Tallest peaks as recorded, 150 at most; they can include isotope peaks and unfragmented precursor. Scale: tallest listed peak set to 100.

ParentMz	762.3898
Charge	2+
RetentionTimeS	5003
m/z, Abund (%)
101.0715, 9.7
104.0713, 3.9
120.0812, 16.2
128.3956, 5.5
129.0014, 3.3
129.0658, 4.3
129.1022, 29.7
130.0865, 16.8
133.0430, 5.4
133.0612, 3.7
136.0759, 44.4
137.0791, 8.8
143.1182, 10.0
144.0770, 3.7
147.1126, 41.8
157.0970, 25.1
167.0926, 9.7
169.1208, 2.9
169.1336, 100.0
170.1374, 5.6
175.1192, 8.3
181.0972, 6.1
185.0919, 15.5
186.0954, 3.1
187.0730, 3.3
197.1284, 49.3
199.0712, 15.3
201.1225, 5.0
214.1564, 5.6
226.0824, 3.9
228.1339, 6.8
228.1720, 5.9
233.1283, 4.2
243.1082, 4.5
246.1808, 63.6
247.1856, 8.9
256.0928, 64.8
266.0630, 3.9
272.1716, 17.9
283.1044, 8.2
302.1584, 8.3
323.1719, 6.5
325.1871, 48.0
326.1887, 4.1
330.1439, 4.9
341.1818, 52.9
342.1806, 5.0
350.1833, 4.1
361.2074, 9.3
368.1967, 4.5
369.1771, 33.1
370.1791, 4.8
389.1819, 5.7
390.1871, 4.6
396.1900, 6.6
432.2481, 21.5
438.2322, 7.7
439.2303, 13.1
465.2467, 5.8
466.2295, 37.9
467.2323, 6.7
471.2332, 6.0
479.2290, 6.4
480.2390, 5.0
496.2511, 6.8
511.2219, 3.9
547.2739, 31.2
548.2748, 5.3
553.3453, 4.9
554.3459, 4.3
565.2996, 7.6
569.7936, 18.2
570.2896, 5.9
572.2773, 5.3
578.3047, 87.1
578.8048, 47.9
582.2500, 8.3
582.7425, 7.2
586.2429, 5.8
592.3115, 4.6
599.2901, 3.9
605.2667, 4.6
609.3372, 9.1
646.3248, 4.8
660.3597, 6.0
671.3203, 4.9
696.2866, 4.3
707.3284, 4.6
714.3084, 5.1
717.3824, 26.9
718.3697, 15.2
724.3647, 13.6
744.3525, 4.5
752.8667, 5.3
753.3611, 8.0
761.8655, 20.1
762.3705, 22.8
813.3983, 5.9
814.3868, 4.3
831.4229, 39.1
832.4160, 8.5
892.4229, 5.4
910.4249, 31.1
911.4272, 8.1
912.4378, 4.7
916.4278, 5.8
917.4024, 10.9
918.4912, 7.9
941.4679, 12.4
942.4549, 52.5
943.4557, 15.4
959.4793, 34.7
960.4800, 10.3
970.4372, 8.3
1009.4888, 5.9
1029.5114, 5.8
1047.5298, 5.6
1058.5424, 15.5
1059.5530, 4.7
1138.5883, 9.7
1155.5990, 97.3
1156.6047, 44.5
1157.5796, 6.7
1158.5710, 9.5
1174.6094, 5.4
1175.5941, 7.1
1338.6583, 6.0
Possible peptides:
1) TN[Ammonia-loss]GLPVQNGIDADVK (confidence 75%)
Observed mass: 1522.765 Da
Peak labels:
169.13	int(PV-CO)
1155.60	y11+
578.30	y11++
256.09	b3+
246.18	y2+
341.18	a4+
942.45	y9-NH3+
197.13	int(PV)
325.19	int(PVQ)
578.80	y11++ isotope
1156.60	y11+ isotope
147.11	y1+
831.42	y8+
466.23	b5+
959.48	y9+
369.18	b4+
547.27	y5+
129.10	y1-H2O+
717.38	y7+
432.25	y4+
569.79	y11-NH3++
130.09	y1-NH3+
1058.54	y10+
943.46	y9-NH3+ isotope
199.07	b2+
439.23	int(PVQN)
941.47	y9-H2O+
960.48	y9+ isotope
101.07	imm. Q
361.21	y3+
609.34	int(PVQNGI)
247.19	y2+ isotope
438.23	a5+
565.30	b6+
228.13	int(VQ)
496.25	int(PVQNG)
467.23	b5+ isotope
471.23	y9-H2O++
660.36	y6+
228.17	y2-H2O+
170.14	int(PV-CO) isotope
548.27	y5+ isotope
480.24	y9++
370.18	b4+ isotope
1059.55	y10+ isotope
243.11	int(QN)
814.39	y8-NH3+
350.18	y7-H2O++
326.19	int(PVQ) isotope
187.07	int(DA)

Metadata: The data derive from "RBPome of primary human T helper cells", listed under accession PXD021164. Material from Homo sapiens was analysed. Protein digestion was performed with trypsin. Mass spectrometer: Q Exactive HF. Fragmentation method: HCD.